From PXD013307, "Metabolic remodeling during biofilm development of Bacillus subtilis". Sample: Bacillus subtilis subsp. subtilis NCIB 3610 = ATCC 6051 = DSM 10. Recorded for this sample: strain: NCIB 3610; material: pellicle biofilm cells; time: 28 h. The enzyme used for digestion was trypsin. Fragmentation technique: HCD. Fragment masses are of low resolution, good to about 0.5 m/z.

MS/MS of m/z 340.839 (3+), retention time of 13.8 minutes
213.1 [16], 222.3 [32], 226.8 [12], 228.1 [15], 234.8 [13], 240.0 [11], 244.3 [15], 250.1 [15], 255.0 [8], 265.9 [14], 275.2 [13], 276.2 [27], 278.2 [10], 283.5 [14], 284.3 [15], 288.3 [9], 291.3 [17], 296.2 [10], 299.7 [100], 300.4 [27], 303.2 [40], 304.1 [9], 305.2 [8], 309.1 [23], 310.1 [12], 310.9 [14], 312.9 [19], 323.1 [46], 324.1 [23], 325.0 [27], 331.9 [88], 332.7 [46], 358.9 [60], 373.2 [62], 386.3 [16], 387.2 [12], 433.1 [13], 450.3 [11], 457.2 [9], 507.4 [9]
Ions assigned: 276.2 -> y2, 244.3 -> y4 2+
Peptide: YIQENPEK
Certainty: 90%
Modified residues: none
Chemical formula: C45H69N11O16
Calculated mass: 1019.4924 Da
Intensity explained: 4%
Bonds covered: 2 of 7
Observed mass: 1019.495 Da